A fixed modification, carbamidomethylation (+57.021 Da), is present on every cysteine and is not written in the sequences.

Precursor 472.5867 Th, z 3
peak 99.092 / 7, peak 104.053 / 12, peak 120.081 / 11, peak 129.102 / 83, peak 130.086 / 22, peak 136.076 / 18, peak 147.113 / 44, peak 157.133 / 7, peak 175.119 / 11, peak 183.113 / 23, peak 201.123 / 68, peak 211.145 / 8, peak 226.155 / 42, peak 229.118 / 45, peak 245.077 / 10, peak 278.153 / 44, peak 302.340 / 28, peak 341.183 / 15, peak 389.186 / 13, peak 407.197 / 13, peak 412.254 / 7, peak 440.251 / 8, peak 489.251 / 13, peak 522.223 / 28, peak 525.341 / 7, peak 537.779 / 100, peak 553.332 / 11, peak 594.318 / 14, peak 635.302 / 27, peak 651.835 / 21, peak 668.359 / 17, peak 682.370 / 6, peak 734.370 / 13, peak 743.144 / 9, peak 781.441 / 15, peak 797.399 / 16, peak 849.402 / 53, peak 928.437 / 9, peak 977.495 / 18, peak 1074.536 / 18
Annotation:
147.113: y1 +K
278.153: y2 +M
407.197: y3 +E
522.223: y4 +D
635.302: y5 +L
734.370: y6 +V
849.402: y7 +D
977.495: y8 +K
489.251: y8++
1074.536: y9 +P
537.779: y9++
594.318: y10++ +L
651.835: y11++ +D
229.118: b2 +LD
682.370: b6
781.441: b7 +V
129.102: y1-H2O
130.086: y1-NH3
389.186: y3-H2O
201.123: a2
211.145: int LP
226.155: int PK
245.077: int DE
341.183: int PKD
440.251: int PKDV
553.332: int PKDVL
668.359: int PKDVLD
104.053: M immonium
Proposed peptide: LDLPKDVLDEMK
ID confidence: 0.99
Modifications: none | Backbone bonds with an ion: 11 of 11 | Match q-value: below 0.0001

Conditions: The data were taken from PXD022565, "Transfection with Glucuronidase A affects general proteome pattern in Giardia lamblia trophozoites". The sample is from Giardia duodenalis assemblage B. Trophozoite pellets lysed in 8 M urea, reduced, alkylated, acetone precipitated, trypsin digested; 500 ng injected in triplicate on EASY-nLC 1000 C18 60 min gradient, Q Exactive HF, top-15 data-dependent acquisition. Sample conditions: strain: WBC6; material: trophozoites; genotype: wild type (untransfected); medium: modified TYI-S-33. The digest was prepared with trypsin. The fragmentation method was HCD, and the measurements were made on Q Exactive HF.